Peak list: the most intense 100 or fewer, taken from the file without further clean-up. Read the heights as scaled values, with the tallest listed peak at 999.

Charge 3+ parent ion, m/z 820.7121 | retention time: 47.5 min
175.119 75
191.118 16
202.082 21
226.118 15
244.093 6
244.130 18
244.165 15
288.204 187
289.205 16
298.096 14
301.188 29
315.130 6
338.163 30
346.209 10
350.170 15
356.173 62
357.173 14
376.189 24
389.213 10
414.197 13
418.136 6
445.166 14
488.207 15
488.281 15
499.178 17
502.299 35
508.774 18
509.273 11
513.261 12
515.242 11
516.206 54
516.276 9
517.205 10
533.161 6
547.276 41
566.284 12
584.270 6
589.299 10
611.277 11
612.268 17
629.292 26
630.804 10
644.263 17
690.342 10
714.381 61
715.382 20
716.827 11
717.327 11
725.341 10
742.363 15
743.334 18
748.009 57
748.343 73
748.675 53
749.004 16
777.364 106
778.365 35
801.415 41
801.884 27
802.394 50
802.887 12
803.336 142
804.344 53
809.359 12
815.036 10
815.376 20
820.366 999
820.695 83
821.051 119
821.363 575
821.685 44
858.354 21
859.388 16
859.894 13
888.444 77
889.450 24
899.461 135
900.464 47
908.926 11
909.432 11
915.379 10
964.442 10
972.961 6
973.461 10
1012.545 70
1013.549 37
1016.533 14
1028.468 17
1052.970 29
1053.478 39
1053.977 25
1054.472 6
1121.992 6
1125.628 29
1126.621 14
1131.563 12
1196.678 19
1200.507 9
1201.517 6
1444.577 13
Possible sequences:
1. AFHC[Carbamidomethyl]QVDGLGDEDKSSPEVVDR: 99%
Elemental formula: C102H158N30O39S
Precursor mass error: +4.9 ppm
Explained intensity: 27%
Cleavages seen: 17 of 21
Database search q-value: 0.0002
Protein match: Spectrin beta chain (NEMVEDRAFT_v1g165235, A7S1C0)
Residues: 775-796
Measured neutral mass: 2459.114 Da
Annotated peaks: 888.444: y8, 175.119: y1, 748.343: y20+++ isotope, 356.173: b3, 714.381: y6, 748.009: y20+++, 516.206: b4, 748.675: y20+++ 2nd isotope, 801.415: y7, 1053.478: y19++ isotope, 338.163: b3-H2O, 1052.970: y19++, 801.884: y15++, 1053.977: y19++ 2nd isotope, 889.450: y8 isotope, 858.354: b7, 715.382: y6 isotope, 815.376: parent-NH3+++ isotope, 743.334: b6, 508.774: y9++, 1028.468: b9, 644.263: b5, 191.118: a2, 859.388: y16++, 749.004: y20+++ 3rd isotope, 488.207: a4, 488.281: y4, 357.173: b3 isotope, 1016.533: y9, 445.166: internal FHC[Carbamidomethyl], 1444.577: b13, 859.894: y16++ isotope, 1131.563: y10, 566.284: y10++, 509.273: y9++ isotope, 717.327: y13++ isotope, 909.432: y17++ isotope, 716.827: y13++, 908.926: y17++, 630.804: y11++, 973.461: y18++ isotope, 517.205: b4 isotope, 915.379: b8, 815.036: parent-NH3+++, 964.442: y18-NH3++, 389.213: y3, 1200.507: b11, 1054.472: y19++ 3rd isotope, 1201.517: b11 isotope, 972.961: y18++

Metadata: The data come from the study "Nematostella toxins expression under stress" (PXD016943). The sample material stems from Nematostella vectensis. Conditions of this sample: material: whole polyps (3 females pooled); strain: North Carolina population; treatment: control (20 °C, normal conditions). The proteins had been digested by trypsin. Spectra were acquired by HCD fragmentation; the instrument was Q Exactive.